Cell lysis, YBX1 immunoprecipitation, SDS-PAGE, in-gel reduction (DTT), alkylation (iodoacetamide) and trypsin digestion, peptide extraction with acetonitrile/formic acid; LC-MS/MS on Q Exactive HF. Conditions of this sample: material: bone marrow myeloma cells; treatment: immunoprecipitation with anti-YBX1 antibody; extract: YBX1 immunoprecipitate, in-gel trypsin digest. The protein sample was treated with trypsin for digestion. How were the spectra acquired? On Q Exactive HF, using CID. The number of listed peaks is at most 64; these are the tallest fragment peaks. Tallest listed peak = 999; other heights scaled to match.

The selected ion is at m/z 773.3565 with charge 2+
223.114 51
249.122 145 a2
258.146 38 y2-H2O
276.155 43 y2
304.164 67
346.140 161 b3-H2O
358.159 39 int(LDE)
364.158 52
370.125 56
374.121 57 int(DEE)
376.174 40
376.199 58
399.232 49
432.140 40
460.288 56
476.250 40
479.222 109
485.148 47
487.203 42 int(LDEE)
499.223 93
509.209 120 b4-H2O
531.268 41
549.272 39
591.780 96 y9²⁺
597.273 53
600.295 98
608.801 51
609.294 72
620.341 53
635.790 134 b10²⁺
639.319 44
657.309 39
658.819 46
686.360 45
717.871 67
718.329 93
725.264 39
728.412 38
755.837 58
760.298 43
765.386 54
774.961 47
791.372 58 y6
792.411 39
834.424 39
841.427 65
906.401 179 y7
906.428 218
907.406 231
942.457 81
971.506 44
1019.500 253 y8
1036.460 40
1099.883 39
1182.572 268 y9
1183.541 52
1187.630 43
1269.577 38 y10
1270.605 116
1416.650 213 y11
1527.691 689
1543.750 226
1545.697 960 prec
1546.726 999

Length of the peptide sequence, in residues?
12 amino acid residues.

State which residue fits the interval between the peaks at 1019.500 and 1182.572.
The separation is 163.072, consistent with tyrosine (Y) at residue mass 163.063.

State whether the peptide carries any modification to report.
No reportable modification.

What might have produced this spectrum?
EFSYLDEEEKEK (99%)

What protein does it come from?
DnaJ homolog subfamily C member 2 (Dnajc2, P54103), residues 226 to 237.

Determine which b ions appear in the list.
b10.

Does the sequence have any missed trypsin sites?
Count: 1. Location: after K10.